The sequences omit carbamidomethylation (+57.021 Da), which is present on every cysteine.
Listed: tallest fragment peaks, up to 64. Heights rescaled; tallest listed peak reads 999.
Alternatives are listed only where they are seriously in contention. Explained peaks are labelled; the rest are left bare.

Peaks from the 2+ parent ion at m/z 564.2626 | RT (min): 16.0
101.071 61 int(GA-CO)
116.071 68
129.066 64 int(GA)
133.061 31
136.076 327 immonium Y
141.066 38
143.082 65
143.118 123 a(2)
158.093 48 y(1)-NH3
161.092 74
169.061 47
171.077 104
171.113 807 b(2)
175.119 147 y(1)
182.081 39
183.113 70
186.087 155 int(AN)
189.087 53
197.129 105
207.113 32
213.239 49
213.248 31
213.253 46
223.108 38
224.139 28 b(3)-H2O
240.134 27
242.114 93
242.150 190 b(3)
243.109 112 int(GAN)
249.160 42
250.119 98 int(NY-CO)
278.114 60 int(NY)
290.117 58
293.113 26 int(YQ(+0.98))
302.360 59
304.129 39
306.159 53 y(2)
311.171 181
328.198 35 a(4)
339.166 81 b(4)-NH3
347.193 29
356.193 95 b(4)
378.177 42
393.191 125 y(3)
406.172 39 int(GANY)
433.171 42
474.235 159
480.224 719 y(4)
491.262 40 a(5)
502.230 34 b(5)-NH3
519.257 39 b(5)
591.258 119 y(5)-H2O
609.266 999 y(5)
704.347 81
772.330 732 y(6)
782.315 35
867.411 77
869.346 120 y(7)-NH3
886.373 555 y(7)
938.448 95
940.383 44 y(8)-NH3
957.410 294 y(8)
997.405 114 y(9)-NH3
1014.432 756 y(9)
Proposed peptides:
  LGANYQ(+0.98)SSMR	99%
Modified residues: deamidation on Q6; Elemental formula: C46H74N14O17S; Cleavages seen: 9 of 9; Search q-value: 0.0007; Order not shown by the fragments: none

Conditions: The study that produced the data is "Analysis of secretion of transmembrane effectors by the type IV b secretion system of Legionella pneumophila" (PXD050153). The sample originates from Legionella pneumophila. Digestion protease: trypsin. Measured on Q Exactive (HCD).